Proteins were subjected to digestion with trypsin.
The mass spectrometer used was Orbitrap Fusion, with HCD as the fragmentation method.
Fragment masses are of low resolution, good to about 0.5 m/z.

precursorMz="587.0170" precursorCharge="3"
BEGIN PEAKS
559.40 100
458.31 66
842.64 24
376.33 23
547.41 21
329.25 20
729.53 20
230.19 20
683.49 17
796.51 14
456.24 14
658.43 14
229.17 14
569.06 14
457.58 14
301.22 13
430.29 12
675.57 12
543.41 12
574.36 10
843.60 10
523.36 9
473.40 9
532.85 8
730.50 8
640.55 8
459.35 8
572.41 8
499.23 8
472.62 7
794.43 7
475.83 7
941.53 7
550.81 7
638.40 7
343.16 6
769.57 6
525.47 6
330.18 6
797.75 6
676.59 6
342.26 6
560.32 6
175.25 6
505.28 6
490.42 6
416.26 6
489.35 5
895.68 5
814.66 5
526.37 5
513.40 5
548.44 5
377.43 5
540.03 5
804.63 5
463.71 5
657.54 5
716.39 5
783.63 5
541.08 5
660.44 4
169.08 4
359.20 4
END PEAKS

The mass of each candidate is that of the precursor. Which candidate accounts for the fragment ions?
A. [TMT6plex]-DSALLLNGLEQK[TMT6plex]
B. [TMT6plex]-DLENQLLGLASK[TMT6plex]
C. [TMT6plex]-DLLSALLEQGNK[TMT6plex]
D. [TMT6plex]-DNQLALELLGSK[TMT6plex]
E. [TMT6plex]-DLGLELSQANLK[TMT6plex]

Option C.

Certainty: confident, 99%
Fragment matches: [(376.33, "y(1)"), (377.43, "y(1) iso1"), (430.29, "a(2)"), (458.31, "b(2)"), (473.40, "y(2)-NH3"), (490.42, "y(2)"), (547.41, "y(3)"), (548.44, "y(3) iso1"), (640.55, "b(4)-H2O"), (658.43, "b(4)"), (675.57, "y(4)"), (676.59, "y(4) iso1"), (683.49, "b(11)-H2O^2+"), (729.53, "b(5)"), (730.50, "b(5) iso1"), (804.63, "y(5)"), (842.64, "b(6)"), (843.60, "b(6) iso1")]